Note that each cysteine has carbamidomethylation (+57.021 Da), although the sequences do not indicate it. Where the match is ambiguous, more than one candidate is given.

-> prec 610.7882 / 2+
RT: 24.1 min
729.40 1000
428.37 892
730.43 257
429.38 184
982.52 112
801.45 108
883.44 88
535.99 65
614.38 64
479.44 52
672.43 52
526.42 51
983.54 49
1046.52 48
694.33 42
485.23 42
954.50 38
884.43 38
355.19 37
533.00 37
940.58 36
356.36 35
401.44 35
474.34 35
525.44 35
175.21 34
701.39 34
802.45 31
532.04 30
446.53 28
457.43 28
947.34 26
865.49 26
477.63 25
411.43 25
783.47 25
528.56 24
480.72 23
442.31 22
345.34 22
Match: AQREEDM[Oxidation]AVR - 99%
Precursor error: +0.3 ppm
From protein: Cytochrome c domain-containing protein (B9G79_12920, A0A1Z3NAA3)
Protein's organism: Bdellovibrio bacteriovorus
Neutral mass: 1219.562 Da
Order not fixed by the main ion series: A1-R3
Explained peaks: y1 175.21 | y3 345.34 | y7 865.49 | b4 485.23 | b5 614.38 | b6 729.40 | b8 947.34 | b9 1046.52 | a4 457.43 | a6 701.39 | b6 M+1 730.43

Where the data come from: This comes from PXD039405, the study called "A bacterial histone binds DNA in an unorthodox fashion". Sample details: organism: Bdellovibrio bacteriovorus; material: cells; extract: sucrose gradient top fraction (soluble cytosolic proteins); method: LTQ Orbitrap Velos, CID, 120 min stepped gradient. Proteins were subjected to digestion with trypsin. Fragmentation: CID. The fragment scans are low resolution (about ±0.5 m/z).